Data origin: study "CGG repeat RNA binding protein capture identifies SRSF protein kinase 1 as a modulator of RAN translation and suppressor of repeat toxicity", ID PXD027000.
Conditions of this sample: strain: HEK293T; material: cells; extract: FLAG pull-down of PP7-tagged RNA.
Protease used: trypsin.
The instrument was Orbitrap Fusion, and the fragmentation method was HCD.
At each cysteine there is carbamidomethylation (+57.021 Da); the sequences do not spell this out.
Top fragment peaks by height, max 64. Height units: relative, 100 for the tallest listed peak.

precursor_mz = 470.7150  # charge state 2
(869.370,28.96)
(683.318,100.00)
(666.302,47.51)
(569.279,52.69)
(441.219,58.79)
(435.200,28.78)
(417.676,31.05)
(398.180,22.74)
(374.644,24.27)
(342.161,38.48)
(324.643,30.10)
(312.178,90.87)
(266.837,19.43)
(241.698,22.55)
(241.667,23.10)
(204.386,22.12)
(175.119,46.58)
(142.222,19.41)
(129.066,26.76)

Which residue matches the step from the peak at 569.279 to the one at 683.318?
Gap 114.039: asparagine (N), residue mass 114.043.

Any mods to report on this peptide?
No, there is none to report.

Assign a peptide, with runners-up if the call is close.
AGENQEHR (prob. 99%)

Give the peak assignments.
b2 (129.066), y1 (175.119), y2 (312.178), y5^2+ (342.161), y6-NH3^2+ (398.180), y7^2+ (435.200), y3 (441.219), y4 (569.279), y5-NH3 (666.302), y5 (683.318), y7 (869.370)

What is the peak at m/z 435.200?
m/z 435.200 corresponds to y7^2+, i.e. the last 7 residues (GENQEHR), charge 2+.

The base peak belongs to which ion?
m/z 683.318 is y5: the last 5 residues (NQEHR), charge 1+.

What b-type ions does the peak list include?
b2.

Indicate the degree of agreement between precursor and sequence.
The computed m/z is 470.7152; the error is therefore -0.4 ppm.